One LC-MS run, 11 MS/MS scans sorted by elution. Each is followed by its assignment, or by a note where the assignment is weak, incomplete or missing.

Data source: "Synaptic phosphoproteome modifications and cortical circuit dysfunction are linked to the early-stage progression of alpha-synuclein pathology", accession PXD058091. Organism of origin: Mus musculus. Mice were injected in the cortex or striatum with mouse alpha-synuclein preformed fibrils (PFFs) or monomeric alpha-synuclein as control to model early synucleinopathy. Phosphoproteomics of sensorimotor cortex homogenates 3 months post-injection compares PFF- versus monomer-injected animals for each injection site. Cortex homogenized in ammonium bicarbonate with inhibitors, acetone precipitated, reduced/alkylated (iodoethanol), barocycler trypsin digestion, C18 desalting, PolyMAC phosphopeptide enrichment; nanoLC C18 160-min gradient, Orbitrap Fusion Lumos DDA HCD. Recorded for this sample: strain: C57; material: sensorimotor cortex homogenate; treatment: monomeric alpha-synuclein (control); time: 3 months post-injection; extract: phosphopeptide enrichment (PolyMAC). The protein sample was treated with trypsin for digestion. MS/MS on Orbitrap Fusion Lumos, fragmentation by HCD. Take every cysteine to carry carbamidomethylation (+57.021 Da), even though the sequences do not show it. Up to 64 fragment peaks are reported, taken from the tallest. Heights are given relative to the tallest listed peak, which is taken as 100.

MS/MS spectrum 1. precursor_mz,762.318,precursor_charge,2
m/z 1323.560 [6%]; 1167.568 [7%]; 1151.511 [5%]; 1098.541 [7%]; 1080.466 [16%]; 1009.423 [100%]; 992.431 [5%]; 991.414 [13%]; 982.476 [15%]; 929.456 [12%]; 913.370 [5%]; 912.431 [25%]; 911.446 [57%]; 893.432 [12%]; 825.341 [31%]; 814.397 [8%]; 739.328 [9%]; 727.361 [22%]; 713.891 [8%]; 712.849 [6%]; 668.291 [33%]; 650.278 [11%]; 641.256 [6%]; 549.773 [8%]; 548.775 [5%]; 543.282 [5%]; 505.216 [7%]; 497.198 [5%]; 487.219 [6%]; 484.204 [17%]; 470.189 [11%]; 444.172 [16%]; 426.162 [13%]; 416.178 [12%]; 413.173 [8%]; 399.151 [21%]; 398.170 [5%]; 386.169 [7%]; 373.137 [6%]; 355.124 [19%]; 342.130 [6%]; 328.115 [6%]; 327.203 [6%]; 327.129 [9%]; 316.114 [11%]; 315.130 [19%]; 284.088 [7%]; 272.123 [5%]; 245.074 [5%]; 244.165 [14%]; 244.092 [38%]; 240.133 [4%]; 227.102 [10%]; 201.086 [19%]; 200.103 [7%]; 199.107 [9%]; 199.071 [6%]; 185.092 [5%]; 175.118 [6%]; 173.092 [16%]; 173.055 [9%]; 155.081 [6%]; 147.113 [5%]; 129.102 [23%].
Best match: AEDGAAPSPSSET[Phospho]PK (90%) / AEDGAAPSPSS[Phospho]ETPK (10%)
PTMs: phosphorylation on T13; Theoretical neutral mass: 1522.6188 Da; Bonds covered: 9 of 14; Organism: Mus musculus
Matched peaks (best match): y1-H2O (129.102); y1 (147.113); internal DG (173.055); a2 (173.092); internal PS (185.092); internal GAA (200.103); b2 (201.086); internal AAP (240.133); internal DGA (244.092); y2 (244.165); internal SPS (272.123); internal DGAA (315.130); b3 (316.114); y3-H3PO4 (327.203); b4-H2O (355.124); b4 (373.137); y7^2 (413.173); a5 (416.178); b5-H2O (426.162); b5 (444.172); b6-H2O (497.198); y9^2 (505.216); y5-H3PO4 (543.282); y5 (641.256); y7-H3PO4 (727.361); y8-H3PO4 (814.397); y7 (825.341); y9-H3PO4 (911.446); y10-H3PO4 (982.476); y9-H2O (991.414); y9 (1009.423); y10 (1080.466)

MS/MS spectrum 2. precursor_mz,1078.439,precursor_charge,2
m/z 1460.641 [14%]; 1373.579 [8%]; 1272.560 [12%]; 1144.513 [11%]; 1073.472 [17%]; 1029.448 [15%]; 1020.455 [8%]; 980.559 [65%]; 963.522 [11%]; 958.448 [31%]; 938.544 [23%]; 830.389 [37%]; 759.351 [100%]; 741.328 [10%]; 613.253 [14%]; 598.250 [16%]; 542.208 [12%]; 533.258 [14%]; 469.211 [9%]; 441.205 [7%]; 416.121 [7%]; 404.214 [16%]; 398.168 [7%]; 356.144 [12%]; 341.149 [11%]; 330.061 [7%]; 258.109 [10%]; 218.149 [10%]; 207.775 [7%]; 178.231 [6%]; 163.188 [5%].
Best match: AGEAS[Phospho]AESTGAADGAAPEEGEAK (98%)
PTMs: phosphorylation on S5; Theoretical neutral mass: 2154.8590 Da; Bonds covered: 11 of 22; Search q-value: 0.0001; Organism: Mus musculus
Matched peaks: y2 (218.149); b3 (258.109); internal PEE (356.144); b5-H3PO4 (398.168); y4 (404.214); y5 (533.258); internal PEEGE (542.208); b7-H3PO4 (598.250); y7 (759.351); y8 (830.389); y10 (958.448); precursor-H3PO4^2 (1029.448); y11 (1073.472); y12 (1144.513); y14 (1272.560); y16 (1460.641)

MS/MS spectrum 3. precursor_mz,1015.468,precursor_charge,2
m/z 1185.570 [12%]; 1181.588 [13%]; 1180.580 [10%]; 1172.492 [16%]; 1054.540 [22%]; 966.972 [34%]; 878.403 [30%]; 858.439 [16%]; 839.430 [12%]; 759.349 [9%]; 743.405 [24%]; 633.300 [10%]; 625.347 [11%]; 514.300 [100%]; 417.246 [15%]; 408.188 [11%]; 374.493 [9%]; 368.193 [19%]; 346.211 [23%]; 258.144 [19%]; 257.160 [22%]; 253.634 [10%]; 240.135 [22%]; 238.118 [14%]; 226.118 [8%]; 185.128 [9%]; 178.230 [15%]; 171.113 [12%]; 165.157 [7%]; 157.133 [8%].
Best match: TPGPPSSQGS[Phospho]PVDTQPAAQK (70%) / T[Phospho]PGPPSSQGSPVDTQPAAQK (10%)
Matched peaks (best match): a2 (171.113); internal QP (226.118); b3-H2O (238.118); internal PAA (240.135); y2-H2O (257.160); y2-NH3 (258.144); y3 (346.211); internal QPAA (368.193); y4 (417.246); y5 (514.300); y7 (743.405); y8 (858.439); b10-H3PO4 (878.403); y10 (1054.540); b12 (1172.492); y12-H3PO4 (1180.580); y12-H3PO4 13C (1181.588)

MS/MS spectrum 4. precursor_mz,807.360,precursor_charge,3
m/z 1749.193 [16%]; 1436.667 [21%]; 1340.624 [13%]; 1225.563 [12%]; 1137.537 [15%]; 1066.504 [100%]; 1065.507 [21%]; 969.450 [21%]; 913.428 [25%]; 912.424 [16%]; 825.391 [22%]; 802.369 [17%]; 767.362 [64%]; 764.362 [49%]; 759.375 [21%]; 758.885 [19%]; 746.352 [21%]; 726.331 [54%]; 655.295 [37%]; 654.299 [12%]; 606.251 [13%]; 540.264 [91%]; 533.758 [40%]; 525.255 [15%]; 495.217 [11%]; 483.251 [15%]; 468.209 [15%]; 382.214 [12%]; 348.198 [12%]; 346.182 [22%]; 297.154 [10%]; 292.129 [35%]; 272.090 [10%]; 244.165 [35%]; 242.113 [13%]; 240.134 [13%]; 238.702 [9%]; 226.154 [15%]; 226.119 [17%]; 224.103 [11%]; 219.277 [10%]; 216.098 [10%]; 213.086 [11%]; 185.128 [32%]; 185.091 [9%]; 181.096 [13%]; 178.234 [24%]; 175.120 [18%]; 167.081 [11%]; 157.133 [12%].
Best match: IAYQSSAS[Phospho]PPDSAPGSVANGHGGGR (45%) / IAYQSSASPPDS[Phospho]APGSVANGHGGGR (20%) / IAYQSS[Phospho]ASPPDSAPGSVANGHGGGR (10%) / IAYQS[Phospho]SASPPDSAPGSVANGHGGGR (10%)
Organism: Mus musculus
Matched peaks (best match): a2 (157.133); y1 (175.120); b2 (185.128); internal PGS-H2O (224.103); internal APG (226.119); internal PGS (242.113); y4 (346.182); b3 (348.198); internal PPDSA (468.209); y5 (483.251); y6 (540.264); y7 (654.299); y12 (1065.507)

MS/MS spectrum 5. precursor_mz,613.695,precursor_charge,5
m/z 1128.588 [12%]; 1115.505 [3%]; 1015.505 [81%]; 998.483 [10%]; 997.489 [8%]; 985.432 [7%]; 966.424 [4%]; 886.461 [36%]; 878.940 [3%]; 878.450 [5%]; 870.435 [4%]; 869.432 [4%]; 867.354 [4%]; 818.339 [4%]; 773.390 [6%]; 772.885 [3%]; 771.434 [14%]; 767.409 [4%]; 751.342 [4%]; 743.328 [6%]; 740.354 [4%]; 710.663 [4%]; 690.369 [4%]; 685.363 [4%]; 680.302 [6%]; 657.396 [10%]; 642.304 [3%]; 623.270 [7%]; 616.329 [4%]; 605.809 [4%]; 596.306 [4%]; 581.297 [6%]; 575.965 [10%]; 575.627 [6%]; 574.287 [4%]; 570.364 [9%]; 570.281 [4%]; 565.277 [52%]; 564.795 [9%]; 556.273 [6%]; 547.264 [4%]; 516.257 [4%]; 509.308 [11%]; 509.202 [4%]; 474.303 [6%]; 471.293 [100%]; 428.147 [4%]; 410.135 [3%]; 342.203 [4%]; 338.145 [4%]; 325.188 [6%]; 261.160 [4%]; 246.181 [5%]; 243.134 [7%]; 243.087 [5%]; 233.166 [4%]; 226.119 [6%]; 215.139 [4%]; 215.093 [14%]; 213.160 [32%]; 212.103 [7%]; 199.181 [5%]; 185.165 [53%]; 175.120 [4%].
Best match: EHANIDAQSGSQAPNPSTTISPGKS[Phospho]PPPAK (35%) / EHANIDAQSGSQAPNPSTTIS[Phospho]PGKSPPPAK (30%) / EHANIDAQSGSQAPNPS[Phospho]TTISPGKSPPPAK (5%) / EHANIDAQSGSQAPNPSTT[Phospho]ISPGKSPPPAK (5%)
Organism: Mus musculus
Matched peaks (best match): b3 (338.145); y5 (509.308); b5-H2O (547.264); b5 (565.277); b6 (680.302); b7 (751.342); y15^2 (772.885); y15^2 13C (773.390); y17-H2O^2 (869.432); y17^2 (878.450); b9 (966.424)
Apparently also in the isolation window: VLEDNSVPQVK/2 at m/z 614.33, with b2 (213.160); y2 (246.181); b3 (342.203); y4 (471.293); y5 (570.364); y6 (657.396); y7 (771.434); y8 (886.461); y9 (1015.505); y10 (1128.588)

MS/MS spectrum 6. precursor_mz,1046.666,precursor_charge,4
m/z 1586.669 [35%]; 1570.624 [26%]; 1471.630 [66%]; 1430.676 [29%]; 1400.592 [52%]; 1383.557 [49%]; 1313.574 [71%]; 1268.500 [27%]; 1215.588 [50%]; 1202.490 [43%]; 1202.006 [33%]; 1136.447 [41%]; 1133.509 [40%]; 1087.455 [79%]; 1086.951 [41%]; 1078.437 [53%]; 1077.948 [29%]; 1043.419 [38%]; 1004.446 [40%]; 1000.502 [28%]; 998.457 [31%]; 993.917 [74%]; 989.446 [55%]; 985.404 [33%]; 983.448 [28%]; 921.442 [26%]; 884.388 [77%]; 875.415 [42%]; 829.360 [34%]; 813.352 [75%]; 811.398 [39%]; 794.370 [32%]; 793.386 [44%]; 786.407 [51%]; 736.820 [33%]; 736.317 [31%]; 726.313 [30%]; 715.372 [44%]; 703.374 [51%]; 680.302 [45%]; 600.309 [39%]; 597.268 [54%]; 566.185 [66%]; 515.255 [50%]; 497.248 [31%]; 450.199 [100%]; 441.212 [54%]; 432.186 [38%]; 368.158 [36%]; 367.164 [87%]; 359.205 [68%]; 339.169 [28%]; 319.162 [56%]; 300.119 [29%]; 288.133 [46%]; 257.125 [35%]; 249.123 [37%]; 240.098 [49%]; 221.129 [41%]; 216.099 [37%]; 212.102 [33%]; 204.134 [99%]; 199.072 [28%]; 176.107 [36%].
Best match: none found

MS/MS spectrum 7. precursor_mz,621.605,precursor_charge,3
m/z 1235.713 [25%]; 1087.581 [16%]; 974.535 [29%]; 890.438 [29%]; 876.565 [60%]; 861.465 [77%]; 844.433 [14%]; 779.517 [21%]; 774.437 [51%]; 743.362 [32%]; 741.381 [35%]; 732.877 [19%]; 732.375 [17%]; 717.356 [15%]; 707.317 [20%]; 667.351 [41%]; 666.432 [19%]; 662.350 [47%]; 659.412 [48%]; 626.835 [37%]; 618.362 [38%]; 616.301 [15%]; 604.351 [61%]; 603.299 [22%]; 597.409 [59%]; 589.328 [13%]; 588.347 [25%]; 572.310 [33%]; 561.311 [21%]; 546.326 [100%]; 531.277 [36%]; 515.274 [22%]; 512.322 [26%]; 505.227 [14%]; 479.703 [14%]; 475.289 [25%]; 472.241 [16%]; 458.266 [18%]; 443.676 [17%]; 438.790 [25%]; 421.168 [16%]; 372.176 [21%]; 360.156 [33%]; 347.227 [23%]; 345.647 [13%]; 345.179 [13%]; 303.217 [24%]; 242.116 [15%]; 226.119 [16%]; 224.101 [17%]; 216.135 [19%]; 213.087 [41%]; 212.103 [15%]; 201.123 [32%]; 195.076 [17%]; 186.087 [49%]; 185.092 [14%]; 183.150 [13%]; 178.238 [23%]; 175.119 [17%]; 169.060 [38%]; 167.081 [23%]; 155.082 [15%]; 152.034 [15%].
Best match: GQGTAS[Phospho]PGS[Phospho]VSDLAQTVK (60%) / GQGT[Phospho]AS[Phospho]PGSVSDLAQTVK (25%) / GQGT[Phospho]ASPGS[Phospho]VSDLAQTVK (5%)
Organism: Mus musculus
Matched peaks (best match): b2-NH3 (169.060); b2 (186.087); y3 (347.227); y4-NH3 (458.266); y4 (475.289); y5 (546.326); y6 (659.412); y7 (774.437); y8-NH3 (844.433); y8 (861.465)

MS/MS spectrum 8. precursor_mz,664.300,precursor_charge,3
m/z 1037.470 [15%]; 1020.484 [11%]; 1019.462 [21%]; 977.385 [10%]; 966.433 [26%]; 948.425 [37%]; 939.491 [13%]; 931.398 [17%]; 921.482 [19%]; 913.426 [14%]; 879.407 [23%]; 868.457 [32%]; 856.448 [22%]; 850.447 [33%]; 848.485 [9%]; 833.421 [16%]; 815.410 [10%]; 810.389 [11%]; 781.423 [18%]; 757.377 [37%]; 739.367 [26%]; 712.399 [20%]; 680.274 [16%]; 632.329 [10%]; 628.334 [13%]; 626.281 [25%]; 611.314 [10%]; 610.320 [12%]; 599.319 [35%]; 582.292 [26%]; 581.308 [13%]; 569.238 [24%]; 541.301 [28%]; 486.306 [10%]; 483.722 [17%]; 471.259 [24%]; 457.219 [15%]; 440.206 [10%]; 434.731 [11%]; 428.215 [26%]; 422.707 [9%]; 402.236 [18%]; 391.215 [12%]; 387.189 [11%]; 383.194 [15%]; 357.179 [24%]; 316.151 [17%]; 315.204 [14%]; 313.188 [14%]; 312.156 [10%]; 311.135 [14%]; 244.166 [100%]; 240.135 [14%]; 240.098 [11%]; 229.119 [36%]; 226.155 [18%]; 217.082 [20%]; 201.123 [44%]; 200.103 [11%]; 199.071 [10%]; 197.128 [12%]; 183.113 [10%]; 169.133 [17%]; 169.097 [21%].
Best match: VEQALSEVASS[Phospho]LQS[Phospho]SAPK (90%) / VEQALSEVASS[Phospho]LQSS[Phospho]APK (5%)
PTMs: phosphorylation on S11 and phosphorylation on S14; Theoretical neutral mass: 1989.8697 Da; Bonds covered: 13 of 17; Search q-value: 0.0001; Organism: Mus musculus
Matched peaks (best match): internal AP (169.097); internal SE-H2O (199.071); internal QA (200.103); a2 (201.123); internal SE (217.082); y2-H2O (226.155); b2 (229.119); y2 (244.166); internal QAL (313.188); y3 (315.204); internal SEV (316.151); b3 (357.179); internal SEVA (387.189); y4 (402.236); b4 (428.215); y8-H3PO4^2 (440.206); y5-H3PO4 (471.259); y9-H3PO4^2 (483.722); b5 (541.301); y5 (569.238); y6-H3PO4 (599.319); b6-H2O (610.320); b6-NH3 (611.314); b6 (628.334); y6-NH3 (680.274); y7-H3PO4 (712.399); b7-H2O (739.367); b7 (757.377); y7 (810.389); b8 (856.448); y8-H3PO4 (879.407); y9-H3PO4 (966.433); y8 (977.385); y10-H3PO4 (1037.470)

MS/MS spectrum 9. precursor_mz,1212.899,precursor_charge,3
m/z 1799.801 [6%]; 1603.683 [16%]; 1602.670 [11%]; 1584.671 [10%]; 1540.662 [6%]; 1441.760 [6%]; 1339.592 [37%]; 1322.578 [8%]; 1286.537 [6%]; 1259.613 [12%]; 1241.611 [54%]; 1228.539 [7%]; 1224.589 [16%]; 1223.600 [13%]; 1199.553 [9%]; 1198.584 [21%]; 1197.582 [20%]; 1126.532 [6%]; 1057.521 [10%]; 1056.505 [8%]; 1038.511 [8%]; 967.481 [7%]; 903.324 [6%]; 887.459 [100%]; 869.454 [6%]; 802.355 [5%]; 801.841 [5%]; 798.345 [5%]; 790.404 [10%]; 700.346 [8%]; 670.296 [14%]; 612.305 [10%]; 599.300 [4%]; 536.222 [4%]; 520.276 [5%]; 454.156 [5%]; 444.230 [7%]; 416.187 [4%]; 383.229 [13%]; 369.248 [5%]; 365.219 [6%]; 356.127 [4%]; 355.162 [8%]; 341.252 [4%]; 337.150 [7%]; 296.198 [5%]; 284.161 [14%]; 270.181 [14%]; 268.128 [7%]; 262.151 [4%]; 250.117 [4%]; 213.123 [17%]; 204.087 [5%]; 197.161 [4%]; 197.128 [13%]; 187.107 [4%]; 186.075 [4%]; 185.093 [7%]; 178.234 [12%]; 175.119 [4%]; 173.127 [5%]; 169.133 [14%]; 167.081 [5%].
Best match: VGLVEDSPSTAGDGDDSPVVSLTVPS[Phospho]TSPPSSSGLSR (85%)
PTMs: phosphorylation on S26; Theoretical neutral mass: 3635.6727 Da; Bonds covered: 10 of 36; Organism: Mus musculus
Matched peaks: internal SP-H2O (167.081); internal PV-CO (169.133); y1 (175.119); internal SP (185.093); internal VS (187.107); internal PV (197.128); y2 (262.151); b3 (270.181); internal SPV (284.161); internal PVV (296.198); a4 (341.252); b4 (369.248); internal SPVV (383.229); y9^2 (444.230); y13^2 (670.296); b7 (700.346); y8 (790.404); y9-H2O (869.454); y9 (887.459); b10-H2O (967.481); b11-H2O (1038.511); b11 (1056.505); y11-H2O (1057.521); y13-H3PO4 (1241.611); y13-NH3 (1322.578); y13 (1339.592); b17-H2O (1584.671); b17 (1602.670); b17 13C (1603.683)

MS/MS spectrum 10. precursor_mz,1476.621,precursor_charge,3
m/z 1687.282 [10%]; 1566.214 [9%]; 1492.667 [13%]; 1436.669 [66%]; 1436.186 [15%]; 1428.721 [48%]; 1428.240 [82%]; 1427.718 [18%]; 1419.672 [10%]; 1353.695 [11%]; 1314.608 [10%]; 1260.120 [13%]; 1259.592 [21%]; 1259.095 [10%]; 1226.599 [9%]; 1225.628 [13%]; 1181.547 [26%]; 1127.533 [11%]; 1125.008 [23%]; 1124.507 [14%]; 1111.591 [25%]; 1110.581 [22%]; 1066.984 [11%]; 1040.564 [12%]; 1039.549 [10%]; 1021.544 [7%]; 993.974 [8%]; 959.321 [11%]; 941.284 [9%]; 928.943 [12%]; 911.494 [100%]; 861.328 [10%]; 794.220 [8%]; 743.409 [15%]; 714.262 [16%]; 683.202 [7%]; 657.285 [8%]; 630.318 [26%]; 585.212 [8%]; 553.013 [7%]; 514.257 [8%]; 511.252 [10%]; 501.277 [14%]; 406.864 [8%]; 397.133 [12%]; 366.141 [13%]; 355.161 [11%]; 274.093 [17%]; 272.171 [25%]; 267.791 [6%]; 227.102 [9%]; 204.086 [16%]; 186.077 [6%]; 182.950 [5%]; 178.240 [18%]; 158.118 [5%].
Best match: TSES[Phospho]S[Phospho]EEFLEEEPEQGVIDFEDESGDKDAQPALETQPR (20%) / TS[Phospho]ESS[Phospho]EEFLEEEPEQGVIDFEDESGDKDAQPALETQPR (20%) / TS[Phospho]ES[Phospho]SEEFLEEEPEQGVIDFEDESGDKDAQPALETQPR (15%) / T[Phospho]SESS[Phospho]EEFLEEEPEQGVIDFEDESGDKDAQPALETQPR (10%)
Matched peaks (best match): y2 (272.171); internal PEQ (355.161); y4 (501.277); internal PEQGV (511.252); y5 (630.318); b6-H3PO4 (683.202); y6 (743.409); y8 (911.494); y17^2 (928.943); b8-H3PO4 (959.321); y9-H2O (1021.544); y9 (1039.549); y19^2 (1066.984); y10 (1110.581); y10 13C (1111.591); y20^2 (1124.507); y20^2 13C (1125.008); y11 (1225.628); y23^2 (1259.095); y23^2 13C (1259.592); y24-NH3^2 (1314.608); y12 (1353.695); y26^2 (1436.186)

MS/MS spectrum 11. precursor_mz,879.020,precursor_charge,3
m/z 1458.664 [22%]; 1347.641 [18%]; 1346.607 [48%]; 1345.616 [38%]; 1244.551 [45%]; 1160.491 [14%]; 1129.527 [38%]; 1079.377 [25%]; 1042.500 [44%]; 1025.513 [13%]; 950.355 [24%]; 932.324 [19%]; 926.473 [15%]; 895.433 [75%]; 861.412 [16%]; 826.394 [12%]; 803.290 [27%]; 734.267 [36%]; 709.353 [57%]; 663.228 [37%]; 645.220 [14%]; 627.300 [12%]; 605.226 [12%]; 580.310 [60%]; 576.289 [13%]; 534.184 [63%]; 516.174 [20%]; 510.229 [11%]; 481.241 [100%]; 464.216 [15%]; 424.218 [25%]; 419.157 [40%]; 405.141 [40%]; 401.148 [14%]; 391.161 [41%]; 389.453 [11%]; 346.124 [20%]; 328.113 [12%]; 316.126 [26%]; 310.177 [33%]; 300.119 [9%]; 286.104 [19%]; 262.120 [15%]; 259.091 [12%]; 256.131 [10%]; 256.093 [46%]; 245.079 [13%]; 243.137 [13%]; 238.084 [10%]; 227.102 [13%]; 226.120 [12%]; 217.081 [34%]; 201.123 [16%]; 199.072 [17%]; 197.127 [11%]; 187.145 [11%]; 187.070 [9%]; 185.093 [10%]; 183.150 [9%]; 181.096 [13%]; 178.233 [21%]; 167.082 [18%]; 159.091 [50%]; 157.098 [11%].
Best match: [Acetyl]-SGS[Phospho]YDEASEEITDSFWEVGNYK (80%) / [Acetyl]-S[Phospho]GSYDEASEEITDSFWEVGNYK (20%)
Organism: Mus musculus
Matched peaks (best match): internal VG (157.098); imm(W) (159.091); b2 (187.070); internal SE-H2O (199.072); internal SE (217.081); internal EI (243.137); internal DE (245.079); b3-H3PO4 (256.093); internal EE (259.091); y2 (310.177); internal SEE-H2O (328.113); internal SEE (346.124); b4-H3PO4 (419.157); y3 (424.218); y4-NH3 (464.216); y4 (481.241); b5-H3PO4 (534.184); y5 (580.310); b6-H3PO4 (663.228); y6 (709.353); b7-H3PO4 (734.267); y7 (895.433); y8 (1042.500); b10-H3PO4 (1079.377); y9 (1129.527); y10 (1244.551); y11 (1345.616)